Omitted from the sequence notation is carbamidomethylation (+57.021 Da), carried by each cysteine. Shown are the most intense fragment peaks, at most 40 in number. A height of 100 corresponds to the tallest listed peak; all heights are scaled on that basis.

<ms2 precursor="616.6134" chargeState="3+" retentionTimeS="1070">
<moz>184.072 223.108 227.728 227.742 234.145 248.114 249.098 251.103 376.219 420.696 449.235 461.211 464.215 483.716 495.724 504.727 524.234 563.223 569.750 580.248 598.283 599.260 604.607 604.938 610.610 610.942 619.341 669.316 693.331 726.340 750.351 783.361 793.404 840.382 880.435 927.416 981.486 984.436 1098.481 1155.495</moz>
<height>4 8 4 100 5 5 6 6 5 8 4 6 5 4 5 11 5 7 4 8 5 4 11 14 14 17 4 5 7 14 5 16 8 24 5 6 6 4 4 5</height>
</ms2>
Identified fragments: 840.382 -> y9, 610.942 -> precursor-NH3³⁺, 783.361 -> y8, 610.610 -> precursor-H2O³⁺, 726.340 -> y7, 504.727 -> b11²⁺, 420.696 -> y9²⁺, 580.248 -> b5, 693.331 -> b6, 563.223 -> b5-NH3, 249.098 -> b2-NH3, 927.416 -> y10, 461.211 -> b10²⁺, 234.145 -> y2, 464.215 -> y10²⁺, 750.351 -> b7, 669.316 -> y6, 248.114 -> b2-H2O, 495.724 -> b11-H2O²⁺, 524.234 -> b12-H2O²⁺, 1155.495 -> y14, 1098.481 -> y13, 483.716 -> y11-H2O²⁺, 984.436 -> y11, 449.235 -> y4
Possible identities:
- QHGEQLGGGGSGGGGYNTSK 99%
Modified residues: none; Mass error: -0.6 ppm; Intensity explained: 52%; Bonds covered: 11 of 19; Measured neutral mass: 1846.818 Da
Likely also present: YSTSSSSGVTAGK, charge 2, m/z 616.29; its peaks: 251.103 -> b2, 376.219 -> y4, 619.341 -> y7, 793.404 -> y9, 880.435 -> y10, 981.486 -> y11

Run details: Proteolysis was carried out with trypsin. Fragmentation was done with HCD.